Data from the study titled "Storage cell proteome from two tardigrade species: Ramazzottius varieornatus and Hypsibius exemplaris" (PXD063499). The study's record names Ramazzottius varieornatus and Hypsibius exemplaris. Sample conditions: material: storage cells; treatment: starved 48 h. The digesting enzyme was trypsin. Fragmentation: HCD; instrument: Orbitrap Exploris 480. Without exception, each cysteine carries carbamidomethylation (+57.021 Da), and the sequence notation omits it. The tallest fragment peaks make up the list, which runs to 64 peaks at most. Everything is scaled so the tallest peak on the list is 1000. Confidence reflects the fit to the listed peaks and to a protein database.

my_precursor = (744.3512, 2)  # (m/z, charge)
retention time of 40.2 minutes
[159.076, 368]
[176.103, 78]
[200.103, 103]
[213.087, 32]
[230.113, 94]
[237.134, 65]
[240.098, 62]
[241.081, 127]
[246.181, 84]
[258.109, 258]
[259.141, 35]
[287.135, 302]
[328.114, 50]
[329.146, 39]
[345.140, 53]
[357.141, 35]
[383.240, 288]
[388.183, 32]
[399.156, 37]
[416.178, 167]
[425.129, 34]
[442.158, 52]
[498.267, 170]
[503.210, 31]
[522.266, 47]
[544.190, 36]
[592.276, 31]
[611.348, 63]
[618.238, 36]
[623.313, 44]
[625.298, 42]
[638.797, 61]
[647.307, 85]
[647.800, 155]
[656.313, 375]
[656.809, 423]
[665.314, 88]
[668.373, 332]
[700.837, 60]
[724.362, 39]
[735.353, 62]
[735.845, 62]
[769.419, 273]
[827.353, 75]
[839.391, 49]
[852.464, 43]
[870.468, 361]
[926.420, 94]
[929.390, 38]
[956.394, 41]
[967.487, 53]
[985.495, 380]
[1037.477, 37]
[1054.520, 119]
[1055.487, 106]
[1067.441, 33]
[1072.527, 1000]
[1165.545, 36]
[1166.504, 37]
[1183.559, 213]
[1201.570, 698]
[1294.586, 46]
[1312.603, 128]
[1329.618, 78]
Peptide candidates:
  SAQESDTTGLDHVK [99%]
Monoisotopic mass: 1486.6900 Da | Precursor mass error: -1.4 ppm | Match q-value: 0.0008 | Protein: Vitellogenin domain-containing protein (RvY_01091-1, A0A1D1UL60) | Protein positions: 1398-1411 | Precursor neutral mass: 1486.688 Da
Fragment assignments: 159.08 = b2, 200.10 = int AQ, 230.11 = int QE-CO, 237.13 = int HV, 240.10 = int QE-H2O, 246.18 = y2, 258.11 = int QE, 259.14 = a3, 287.14 = b3, 329.15 = int AQE, 345.14 = int QES, 383.24 = y3, 388.18 = a4, 416.18 = b4, 498.27 = y4, 503.21 = b5, 611.35 = y5, 618.24 = b6, 656.31 = y12-H2O^2, 656.81 = y12-NH3^2, 665.31 = y12^2, 668.37 = y6, 700.84 = y13^2, 735.35 = p-H2O^2, 735.85 = p-NH3^2, 769.42 = y7, 852.46 = y8-H2O, 870.47 = y8, 967.49 = y9-H2O, 985.50 = y9, 1054.52 = y10-H2O, 1072.53 = y10, 1183.56 = y11-H2O, 1201.57 = y11, 1312.60 = y12-NH3, 1329.62 = y12